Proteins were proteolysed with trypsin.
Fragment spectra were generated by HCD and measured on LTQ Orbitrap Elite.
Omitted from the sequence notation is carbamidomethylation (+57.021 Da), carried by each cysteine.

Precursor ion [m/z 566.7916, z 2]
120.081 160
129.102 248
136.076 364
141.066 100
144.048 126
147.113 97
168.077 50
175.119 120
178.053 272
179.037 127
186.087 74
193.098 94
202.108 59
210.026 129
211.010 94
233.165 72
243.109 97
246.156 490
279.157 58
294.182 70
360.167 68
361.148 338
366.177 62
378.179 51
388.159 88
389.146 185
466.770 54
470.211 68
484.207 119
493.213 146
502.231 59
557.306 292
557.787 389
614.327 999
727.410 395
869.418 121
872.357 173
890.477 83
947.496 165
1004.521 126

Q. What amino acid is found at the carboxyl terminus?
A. R, arginine.

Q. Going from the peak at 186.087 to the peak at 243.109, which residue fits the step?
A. The difference is 57.022, which corresponds to glycine (G), residue mass 57.021.

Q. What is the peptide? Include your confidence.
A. {"QGGYLGPVDAR": 0.99}

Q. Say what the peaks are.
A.
614.327,y6
246.156,y2
727.410,y7
557.787,prec-H2O++
136.076,immonium Y
557.306,y5
389.146,b4-NH3
947.496,y9
1004.521,y10
869.418,b9-H2O
175.119,y1
243.109,b3
388.159,b4-H2O
890.477,y8
186.087,b2
502.231,b5-NH3
279.157,y5++
168.077,b2-H2O

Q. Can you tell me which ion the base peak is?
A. m/z 614.327 is due to y6, that is, the last 6 residues (GPVDAR), charge 1+.

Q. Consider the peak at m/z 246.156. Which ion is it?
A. The ion y2 gives the peak at m/z 246.156; it corresponds to the last 2 residues (AR), charge 1+.

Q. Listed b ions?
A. b2 and b3.

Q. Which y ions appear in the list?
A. y1, y2, y5, y6, y7, y8, y9 and y10.